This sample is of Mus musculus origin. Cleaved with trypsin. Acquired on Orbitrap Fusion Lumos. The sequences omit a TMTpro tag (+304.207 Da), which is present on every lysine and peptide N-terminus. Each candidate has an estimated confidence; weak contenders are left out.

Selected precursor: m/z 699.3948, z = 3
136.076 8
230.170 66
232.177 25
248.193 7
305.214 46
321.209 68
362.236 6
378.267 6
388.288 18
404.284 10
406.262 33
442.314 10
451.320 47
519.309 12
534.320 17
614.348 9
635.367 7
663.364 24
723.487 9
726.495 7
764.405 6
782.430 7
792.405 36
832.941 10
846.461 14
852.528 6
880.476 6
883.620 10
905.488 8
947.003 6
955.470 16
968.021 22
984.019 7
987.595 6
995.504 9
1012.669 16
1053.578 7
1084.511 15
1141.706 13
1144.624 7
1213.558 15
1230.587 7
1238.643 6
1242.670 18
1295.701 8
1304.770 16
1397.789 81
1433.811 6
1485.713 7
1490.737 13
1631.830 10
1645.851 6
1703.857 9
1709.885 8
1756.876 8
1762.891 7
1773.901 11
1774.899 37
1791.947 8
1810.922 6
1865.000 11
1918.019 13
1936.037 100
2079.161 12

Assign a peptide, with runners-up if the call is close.
1) TQEEYEEKK [0.99]

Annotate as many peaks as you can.
451.32	y_1
305.21	tag ion
792.41	b_4
406.26	b_1
663.36	b_3
534.32	b_2
955.47	b_5
1304.77	y_5
1012.67	y_3
1213.56	b_7
1084.51	b_6
1141.71	y_4
442.31	y_2(2+)
883.62	y_2
136.08	imm. Y
635.37	a_3
378.27	a_1
1433.81	y_6
1645.85	b_8

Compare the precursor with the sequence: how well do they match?
Calculation gives m/z 699.3946, hence an error of +0.3 ppm.

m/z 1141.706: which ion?
m/z 1141.706 is labelled y_4, which refers to the last 4 residues (EEKK), charge 1+.

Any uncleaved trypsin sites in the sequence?
1 found, after K8.